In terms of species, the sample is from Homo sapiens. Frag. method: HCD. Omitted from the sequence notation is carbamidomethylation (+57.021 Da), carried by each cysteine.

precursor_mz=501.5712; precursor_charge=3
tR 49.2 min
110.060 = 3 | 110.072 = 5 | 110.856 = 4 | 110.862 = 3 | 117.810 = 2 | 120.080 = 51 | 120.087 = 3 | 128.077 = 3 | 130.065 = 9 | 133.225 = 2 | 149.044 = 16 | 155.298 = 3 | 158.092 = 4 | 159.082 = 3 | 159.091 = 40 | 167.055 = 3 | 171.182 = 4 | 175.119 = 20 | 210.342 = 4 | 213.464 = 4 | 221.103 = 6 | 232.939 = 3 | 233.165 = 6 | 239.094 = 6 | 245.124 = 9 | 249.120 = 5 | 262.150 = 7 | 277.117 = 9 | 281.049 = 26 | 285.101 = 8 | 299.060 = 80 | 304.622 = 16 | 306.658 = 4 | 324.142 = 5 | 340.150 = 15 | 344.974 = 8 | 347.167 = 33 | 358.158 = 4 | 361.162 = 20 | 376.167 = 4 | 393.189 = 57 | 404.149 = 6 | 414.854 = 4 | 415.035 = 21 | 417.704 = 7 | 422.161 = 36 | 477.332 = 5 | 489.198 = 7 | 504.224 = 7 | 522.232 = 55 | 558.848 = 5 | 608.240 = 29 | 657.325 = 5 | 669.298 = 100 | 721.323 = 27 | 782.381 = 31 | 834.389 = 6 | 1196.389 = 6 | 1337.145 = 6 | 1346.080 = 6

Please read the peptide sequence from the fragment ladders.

Precursor m/z 501.5712 at 3+ works out to 1501.692 Da neutral mass.

Stepping through the y ions from the C-terminus, beginning from water plus a proton (19.018):
y1 175.119: +156.101 = R
y2 262.150: +87.031 = S
y3 393.189: +131.039 = M
y4 522.232: +129.043 = E
y5 669.298: +147.066 = F
y6 782.381: +113.083 = L/I
MH+ - last y ion: 720.32 = a gap of unknown composition

b-ion series, N-terminus onward, starting at 1.007 (a proton):
b2 285.101: +284.094 = tentatively H + M(+15.99), order unknown
b3 422.161: +137.060 = H
b4 608.240: +186.079 = W
b5 721.323: +113.083 = L/I
b6 834.389: +113.066 = L/I

Sequence with mass gaps: (284.094 Da)HWLLFEMSR. Read L as L or I.

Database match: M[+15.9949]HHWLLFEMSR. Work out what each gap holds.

284.094 = M[+15.9949]H (calculated 284.094)
Calculated mass 1501.696 Da; observed 1501.692 Da.

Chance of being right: 99%
Annotation:
y5: 669.298
y3: 393.189
y4: 522.232
imm. F: 120.080
imm. W: 159.091
b3: 422.161
y6: 782.381
b4: 608.240
b5: 721.323
b5 2+: 361.162
y1: 175.119
b4 2+: 304.622
int FE: 277.117
y2-NH3: 245.124
b2: 285.101
y4-H2O: 504.224
b6 2+: 417.704
y2: 262.150
b2-CH4SO: 221.103
b3-H2O: 404.149
b6: 834.389
b5-CH4SO: 657.325
imm. H: 110.072
int HW: 324.142
int FE-CO: 249.120
y3-NH3: 376.167
y1-NH3: 158.092
b3-CH4SO: 358.158